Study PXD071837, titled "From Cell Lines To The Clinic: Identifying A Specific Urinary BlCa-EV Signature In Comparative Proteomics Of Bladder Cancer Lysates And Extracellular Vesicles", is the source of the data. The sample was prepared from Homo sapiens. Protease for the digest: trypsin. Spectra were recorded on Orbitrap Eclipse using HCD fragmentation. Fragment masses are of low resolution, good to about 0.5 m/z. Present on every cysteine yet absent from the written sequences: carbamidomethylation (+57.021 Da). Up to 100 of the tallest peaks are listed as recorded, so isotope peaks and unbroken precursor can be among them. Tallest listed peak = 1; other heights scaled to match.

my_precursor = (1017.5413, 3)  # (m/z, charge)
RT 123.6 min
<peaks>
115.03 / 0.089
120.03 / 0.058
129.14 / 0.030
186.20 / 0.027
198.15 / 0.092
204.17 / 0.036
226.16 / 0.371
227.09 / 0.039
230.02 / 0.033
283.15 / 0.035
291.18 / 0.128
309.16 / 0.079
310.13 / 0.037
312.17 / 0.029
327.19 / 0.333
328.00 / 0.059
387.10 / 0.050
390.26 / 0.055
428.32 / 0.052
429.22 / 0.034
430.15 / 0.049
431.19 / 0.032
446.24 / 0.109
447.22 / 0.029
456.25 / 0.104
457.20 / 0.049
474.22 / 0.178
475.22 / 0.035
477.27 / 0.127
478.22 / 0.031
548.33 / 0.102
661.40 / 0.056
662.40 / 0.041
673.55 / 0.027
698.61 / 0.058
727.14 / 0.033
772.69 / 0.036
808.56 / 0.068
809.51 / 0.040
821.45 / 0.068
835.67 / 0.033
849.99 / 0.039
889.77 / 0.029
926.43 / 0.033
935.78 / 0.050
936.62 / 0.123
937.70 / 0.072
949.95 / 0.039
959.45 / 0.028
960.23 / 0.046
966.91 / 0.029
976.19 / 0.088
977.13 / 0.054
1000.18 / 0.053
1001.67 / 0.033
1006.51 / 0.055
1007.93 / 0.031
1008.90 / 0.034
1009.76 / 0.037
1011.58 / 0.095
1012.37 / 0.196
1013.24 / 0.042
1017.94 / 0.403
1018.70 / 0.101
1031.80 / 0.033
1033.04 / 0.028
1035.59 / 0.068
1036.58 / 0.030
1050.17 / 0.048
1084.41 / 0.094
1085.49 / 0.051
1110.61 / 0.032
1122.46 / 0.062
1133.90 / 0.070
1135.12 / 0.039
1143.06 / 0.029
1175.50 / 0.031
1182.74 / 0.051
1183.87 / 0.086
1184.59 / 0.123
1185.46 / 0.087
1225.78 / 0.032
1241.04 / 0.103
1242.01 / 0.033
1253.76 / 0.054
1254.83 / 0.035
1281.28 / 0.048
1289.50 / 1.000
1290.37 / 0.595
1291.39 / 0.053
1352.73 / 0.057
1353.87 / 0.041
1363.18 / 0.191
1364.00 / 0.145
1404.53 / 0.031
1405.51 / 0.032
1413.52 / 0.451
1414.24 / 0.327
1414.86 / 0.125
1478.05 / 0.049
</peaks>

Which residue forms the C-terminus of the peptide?
Lysine, K.

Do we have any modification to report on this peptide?
Nope.

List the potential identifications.
1. PQTFPLTVTDRPVMDVAFVQFLASVSGK | high, 99%

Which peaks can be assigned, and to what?
y24 2+ = 1289.50, y26 2+ = 1413.52, b2 = 226.16, b3 = 327.19, y25 2+ = 1363.18, b4 = 474.22, y3 = 291.18, y5 = 477.27, y9 = 936.62, y22 2+ = 1184.59, a4 = 446.24, b4-H2O = 456.25, y23 2+ = 1241.04, y6 = 548.33, prec-H2O 3+ = 1011.58, y20 2+ = 1084.41, a2 = 198.15, y18 2+ = 976.19, b3-H2O = 309.16, y9 M+1 = 937.70, y8 = 808.56, y10 = 1035.59, imm F = 120.03, y13 = 1352.73, y7 = 661.40, y4 = 390.26, y12 = 1253.76, y11 = 1182.74, y8 M+1 = 809.51, y2 = 204.17, y12 M+1 = 1254.83, b4 M+1 = 475.22, y5 M+1 = 478.22, y10 M+1 = 1036.58, y1-H2O = 129.14

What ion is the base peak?
The signal at m/z 1289.50 corresponds to y24 2+, namely the last 24 residues (PLTVTDRPVMDVAFVQFLASVSGK), charge 2+.

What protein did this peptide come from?
BOS complex subunit NOMO2 (NOMO2, Q5JPE7), residues 481 to 508; it is shared, with other genes numbering 1.